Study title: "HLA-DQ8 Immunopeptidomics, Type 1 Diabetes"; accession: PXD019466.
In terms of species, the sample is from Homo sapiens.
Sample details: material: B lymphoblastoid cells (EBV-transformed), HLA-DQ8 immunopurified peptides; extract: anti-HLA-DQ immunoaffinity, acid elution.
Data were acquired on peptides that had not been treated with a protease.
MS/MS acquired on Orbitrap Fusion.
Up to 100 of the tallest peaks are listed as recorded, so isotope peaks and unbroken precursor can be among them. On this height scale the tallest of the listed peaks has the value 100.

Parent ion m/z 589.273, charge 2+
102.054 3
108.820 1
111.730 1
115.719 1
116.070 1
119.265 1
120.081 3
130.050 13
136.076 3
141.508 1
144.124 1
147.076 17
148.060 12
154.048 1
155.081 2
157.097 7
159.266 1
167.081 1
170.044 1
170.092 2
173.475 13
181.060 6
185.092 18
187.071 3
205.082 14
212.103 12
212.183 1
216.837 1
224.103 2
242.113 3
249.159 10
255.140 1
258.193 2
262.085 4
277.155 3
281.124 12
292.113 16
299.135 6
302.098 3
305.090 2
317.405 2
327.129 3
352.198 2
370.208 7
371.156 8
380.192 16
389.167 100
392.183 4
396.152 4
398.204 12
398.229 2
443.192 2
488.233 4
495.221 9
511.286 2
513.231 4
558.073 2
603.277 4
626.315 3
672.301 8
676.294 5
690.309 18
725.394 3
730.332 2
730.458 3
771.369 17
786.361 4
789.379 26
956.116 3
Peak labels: 148.060 y1 +E, 205.082 y2 +G, 292.113 y3 +S, 389.167 y4 +P, 488.233 y5 +V, 786.361 y9, 277.155 b2 +IY, 392.183 b3 +D, 603.277 b6 +PGG, 690.309 b7 +S, 789.379 b8 +V, 130.050 y1-H2O, 187.071 y2-H2O, 371.156 y4-H2O, 672.301 b7-H2O, 771.369 b8-H2O, 249.159 a2, 155.081 int PG, 157.097 int PS-CO, 167.081 int PS-H2O, 185.092 int PS, 212.103 int PGG, 224.103 int PSG-H2O, 242.113 int PSG, 299.135 int PGGS, 327.129 int DPGG, 398.204 int PGGSV, 102.054 imm(E), 136.076 imm(Y)
Candidate: IYDPGGSVPSGE [confident]
Modifications: none
Formula: C51H76N12O20
Calculated mass: 1176.5299 Da
Intensity explained: 69%
Source protein: TNFAIP3-interacting protein 1 (TNIP1, Q15025)
Position in protein: 9-20
Observed mass: 1176.531 Da